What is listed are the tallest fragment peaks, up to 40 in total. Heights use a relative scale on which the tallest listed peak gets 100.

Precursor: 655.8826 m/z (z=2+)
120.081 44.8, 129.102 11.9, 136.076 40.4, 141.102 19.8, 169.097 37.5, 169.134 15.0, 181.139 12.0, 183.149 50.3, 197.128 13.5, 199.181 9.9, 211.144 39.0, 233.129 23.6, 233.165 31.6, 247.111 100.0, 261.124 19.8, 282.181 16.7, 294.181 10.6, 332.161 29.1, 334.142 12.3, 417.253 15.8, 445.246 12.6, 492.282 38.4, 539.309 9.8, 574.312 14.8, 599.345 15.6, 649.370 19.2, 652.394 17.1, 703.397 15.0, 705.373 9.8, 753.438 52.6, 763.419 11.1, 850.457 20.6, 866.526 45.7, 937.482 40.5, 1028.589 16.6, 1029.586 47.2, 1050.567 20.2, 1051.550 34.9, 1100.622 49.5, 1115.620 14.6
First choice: LPAYLTIQMVR(+6)
ID confidence: high
Formula: C54[13C]6H101N15O15S | Intensity explained: 43% | From protein: Ubiquitin carboxyl-terminal hydrolase 14 (USP14, P54578) | Measured neutral mass: 1309.751 Da
Marked peaks:
181.139: y1
539.309: y4
652.394: y5
753.438: y6
866.526: y7
1029.586: y8
1100.622: y9
599.345: y10++
211.144: b2
282.181: b3
445.246: b4
183.149: a2
417.253: a4
332.161: int PAY
136.076: imm. Y

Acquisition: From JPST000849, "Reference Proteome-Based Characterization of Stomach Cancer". The material is from Homo sapiens. The sample: strain: SNU-1; material: cells; health: stomach cancer; fraction: fraction 7. Peptides were produced with trypsin as the protease. Instrument and fragmentation method: Q Exactive, HCD.